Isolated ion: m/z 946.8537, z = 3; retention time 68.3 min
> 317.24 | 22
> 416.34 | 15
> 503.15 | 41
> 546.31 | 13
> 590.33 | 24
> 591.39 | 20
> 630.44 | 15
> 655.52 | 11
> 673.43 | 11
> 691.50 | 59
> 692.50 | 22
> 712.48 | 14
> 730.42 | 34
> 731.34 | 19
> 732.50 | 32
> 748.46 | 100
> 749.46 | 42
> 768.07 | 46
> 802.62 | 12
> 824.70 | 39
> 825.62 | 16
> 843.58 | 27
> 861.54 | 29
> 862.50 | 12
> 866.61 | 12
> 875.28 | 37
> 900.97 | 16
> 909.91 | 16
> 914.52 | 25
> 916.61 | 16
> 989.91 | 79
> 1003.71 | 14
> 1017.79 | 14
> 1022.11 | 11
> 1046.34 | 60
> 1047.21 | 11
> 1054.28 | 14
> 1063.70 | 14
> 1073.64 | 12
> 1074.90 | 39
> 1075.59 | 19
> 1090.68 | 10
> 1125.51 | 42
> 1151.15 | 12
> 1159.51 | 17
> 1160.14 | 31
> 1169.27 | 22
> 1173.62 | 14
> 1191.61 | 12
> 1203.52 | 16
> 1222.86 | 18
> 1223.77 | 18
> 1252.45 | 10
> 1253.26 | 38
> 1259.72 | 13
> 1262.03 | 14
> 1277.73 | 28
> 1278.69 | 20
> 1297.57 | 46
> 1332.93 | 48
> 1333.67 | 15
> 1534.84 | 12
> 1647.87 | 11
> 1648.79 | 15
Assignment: [iTRAQ8plex]-QIELQFTIGEAITSAAIGTSSVAAR
How sure: 0.99
Other contenders: nothing close
PTMs: an iTRAQ 8-plex tag on the N-terminus | Formula: C117[13C]7H208N33[15N]O41 | Precursor mass error: -1.7 ppm | Cleavages seen: 17 of 24 | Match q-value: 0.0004 | Precursor neutral mass: 2837.539 Da
Peak assignments:
317.24: y3
416.34: y4
503.15: y5
590.33: y6
691.50: y7
748.46: y8
861.54: y9
1003.71: y11
1090.68: y12
1191.61: y13
916.61: b5
1063.70: b6
1277.73: b8
732.50: b10(2+)
1534.84: b11
768.07: b11(2+)
1647.87: b12
824.70: b12(2+)
875.28: b13(2+)
989.91: b16(2+)
1046.34: b17(2+)
1074.90: b18(2+)
1125.51: b19(2+)
1262.03: b22(2+)
1297.57: b23(2+)
1332.93: b24(2+)
673.43: y7-H2O
730.42: y8-H2O
843.58: y9-H2O
914.52: y10-H2O
1173.62: y13-H2O
1259.72: b8-H2O
1073.64: y12-NH3 or y22-H2O(2+)
692.50: y7+i
731.34: y8-H2O+i
749.46: y8+i
862.50: y9+i
1278.69: b8+i

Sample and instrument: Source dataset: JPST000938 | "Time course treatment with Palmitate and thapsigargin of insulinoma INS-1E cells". Material from Rattus rattus was analysed. Protease for the digest: trypsin. Mass spectrometer: LTQ Orbitrap Velos. Fragmentation method: CID. Expect fragment mass errors of up to 0.5 m/z.